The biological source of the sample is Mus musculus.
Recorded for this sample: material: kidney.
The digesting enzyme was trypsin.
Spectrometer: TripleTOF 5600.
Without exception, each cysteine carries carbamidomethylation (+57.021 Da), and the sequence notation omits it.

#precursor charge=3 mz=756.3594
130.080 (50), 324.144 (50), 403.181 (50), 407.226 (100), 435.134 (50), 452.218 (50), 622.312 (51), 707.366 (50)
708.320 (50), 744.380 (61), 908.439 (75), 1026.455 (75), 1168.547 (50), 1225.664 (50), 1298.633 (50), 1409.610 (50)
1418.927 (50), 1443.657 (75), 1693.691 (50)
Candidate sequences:
1. QGHEPATFTGWFVTWDPYK (prob. 0.60)
2. none of these (prob. 0.40)
Peak annotations:
ion	m/z
y3	407.226
y7	908.439
b10	1026.455
y10	1298.633